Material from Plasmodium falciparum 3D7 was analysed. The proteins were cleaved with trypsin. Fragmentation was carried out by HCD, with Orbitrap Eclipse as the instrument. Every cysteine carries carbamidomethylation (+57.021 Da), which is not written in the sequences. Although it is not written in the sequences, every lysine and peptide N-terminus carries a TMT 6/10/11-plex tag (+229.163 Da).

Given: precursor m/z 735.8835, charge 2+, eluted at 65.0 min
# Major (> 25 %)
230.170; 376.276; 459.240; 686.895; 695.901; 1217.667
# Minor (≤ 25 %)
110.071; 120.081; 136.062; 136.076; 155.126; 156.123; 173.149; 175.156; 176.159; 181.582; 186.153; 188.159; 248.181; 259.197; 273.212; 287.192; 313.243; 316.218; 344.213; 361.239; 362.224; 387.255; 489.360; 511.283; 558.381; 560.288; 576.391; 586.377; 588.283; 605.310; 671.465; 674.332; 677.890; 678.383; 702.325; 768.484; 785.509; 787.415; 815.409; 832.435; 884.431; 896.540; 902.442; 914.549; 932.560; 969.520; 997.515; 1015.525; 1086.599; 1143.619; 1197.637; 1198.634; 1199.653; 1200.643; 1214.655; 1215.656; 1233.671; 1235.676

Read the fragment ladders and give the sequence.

For the precursor at m/z 735.8835 in charge state 2+, the neutral mass is 1469.752 Da.

The b series goes from the N-terminus, and its starting value is a proton (1.007):
b1 287.192: +286.185 = G with the terminal +229.16
b2 344.213: +57.021 = G
b3 459.240: +115.027 = D
b4 588.283: +129.043 = E
b5 702.325: +114.042 = N
b6 815.409: +113.084 = L/I
MH+ - H2O - last b ion: 637.34 = an open gap

These singly charged ions give only part of the sequence: GGDENL[gap 637.34]. L stands for leucine or isoleucine, which have the same mass.

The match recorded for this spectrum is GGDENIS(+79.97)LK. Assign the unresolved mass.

S(+79.97)LK(+229.16) weighs 637.340, for the gap of 637.34.
The peptide's calculated mass is 1469.753 Da.

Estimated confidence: 99%
Annotated peaks: [(230.17, "cleaved tag"), (259.20, "a1"), (287.19, "b1"), (316.22, "a2"), (344.21, "b2"), (376.28, "y1"), (459.24, "b3"), (489.36, "y2"), (558.38, "y3-H3PO4"), (560.29, "a4"), (588.28, "b4"), (671.47, "y4-H3PO4"), (674.33, "a5"), (686.90, "p-H3PO4 2+"), (702.33, "b5"), (785.51, "y5-H3PO4"), (787.42, "a6"), (815.41, "b6"), (884.43, "b7-H3PO4"), (914.55, "y6-H3PO4"), (997.52, "b8-H3PO4"), (1086.60, "y8-H3PO4")]